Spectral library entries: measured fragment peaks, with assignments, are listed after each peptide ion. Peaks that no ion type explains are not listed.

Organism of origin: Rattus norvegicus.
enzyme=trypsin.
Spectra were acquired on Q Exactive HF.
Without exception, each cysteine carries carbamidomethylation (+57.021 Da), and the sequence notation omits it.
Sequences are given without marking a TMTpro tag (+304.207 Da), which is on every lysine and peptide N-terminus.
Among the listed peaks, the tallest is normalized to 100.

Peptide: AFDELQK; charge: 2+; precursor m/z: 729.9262
305.215	14	intact tag
348.257	6	a1
376.252	18	b1
451.320	26	y1
523.320	7	b2
562.352	4	y2-17
579.379	15	y2
638.347	26	b3
692.463	11	y3
739.396	5	a4
767.390	26	b4
821.506	16	y4
852.481	5	a5
880.474	22	b5
936.533	8	y5
1008.532	19	b6
1083.602	12	y6
1458.846	100	precursor
Confidence: 0.99

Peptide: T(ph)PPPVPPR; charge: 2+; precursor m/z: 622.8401
175.119	4	y1
305.214	5	intact tag
352.198	10	y3-17
369.224	9	y3
391.234	5	int PPPV
645.372	3	y6-17
662.399	11	y6
742.423	4	y7-17
759.450	100	y7
778.477	4	b5-98
Confidence: 0.98

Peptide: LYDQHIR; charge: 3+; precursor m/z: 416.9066
110.071	41	imm H
136.076	100	imm Y
158.092	5	y1-17
175.119	42	y1
213.134	17	y3^2
223.155	5	int HI-28
251.150	4	int HI
271.176	4	y2-17
288.203	35	y2
305.214	24	intact tag
381.151	4	int DQH
390.303	21	a1
408.235	6	y3-17
425.261	29	y3
536.293	46	y4-17
553.320	22	y4
553.365	3	a2
581.361	14	b2
651.320	6	y5-17
668.346	24	y5
696.388	28	b3
796.450	2	a4
814.383	3	y6-17
824.446	6	b4
831.409	23	y6
Confidence: 0.99

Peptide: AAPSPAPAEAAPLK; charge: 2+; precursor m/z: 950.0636
298.140	5	int PAE
305.214	11	intact tag
348.257	9	a1
369.177	5	int APAE
376.252	44	b1
419.294	7	a2
440.214	6	int PAEAA
447.289	63	b2
451.320	29	y1
603.379	6	a4
631.374	28	b4
661.457	100	y3
732.494	26	y4
771.470	9	a6
799.463	38	b6
803.531	16	y5
932.573	7	y6
1096.597	11	b9
1100.665	46	y8
1167.634	16	b10
1238.671	23	b11
1268.754	26	y10
1452.840	26	y12
1523.875	10	y13
1899.120	63	precursor
Confidence: 0.99